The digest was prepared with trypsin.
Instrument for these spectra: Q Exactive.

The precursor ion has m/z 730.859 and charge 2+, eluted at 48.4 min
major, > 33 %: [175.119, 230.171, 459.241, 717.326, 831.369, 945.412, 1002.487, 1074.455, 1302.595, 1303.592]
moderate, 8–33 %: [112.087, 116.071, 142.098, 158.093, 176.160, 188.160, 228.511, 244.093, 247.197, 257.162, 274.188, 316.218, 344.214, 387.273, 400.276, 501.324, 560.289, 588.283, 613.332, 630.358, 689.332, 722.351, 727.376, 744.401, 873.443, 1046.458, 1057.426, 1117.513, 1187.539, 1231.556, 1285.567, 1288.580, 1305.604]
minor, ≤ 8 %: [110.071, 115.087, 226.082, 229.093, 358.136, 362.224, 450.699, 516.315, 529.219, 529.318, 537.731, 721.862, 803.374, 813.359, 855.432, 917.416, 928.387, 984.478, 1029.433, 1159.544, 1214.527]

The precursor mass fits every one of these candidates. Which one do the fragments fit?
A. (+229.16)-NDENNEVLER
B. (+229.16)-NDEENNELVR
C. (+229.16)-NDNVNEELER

The answer is B. Matched ions (b and y): 9 for A, 17 for B and 5 for C.

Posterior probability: 99%
Fragment assignments:
mz,ion
112.09,immonium R-NH3
158.09,y1-NH3
175.12,y1
226.08,EN-H2O internal
229.09,NN internal
230.17,tag ion
244.09,EN internal
257.16,y2-NH3
274.19,y2
316.22,a1
344.21,b1
358.14,ENN internal
387.27,y3
459.24,b2
516.32,y4
560.29,a3
588.28,b3
613.33,y5-NH3
630.36,y5
689.33,a4
717.33,b4
721.86,p-H2O(2+)
722.35,p-NH3(2+)
727.38,y6-NH3
744.40,y6
803.37,a5
813.36,b5-H2O
831.37,b5
855.43,y7-H2O
873.44,y7
917.42,a6
928.39,b6-NH3
945.41,b6
984.48,y8-H2O
1002.49,y8
1046.46,a7
1057.43,b7-NH3
1074.46,b7
1117.51,y9
1159.54,a8
1187.54,b8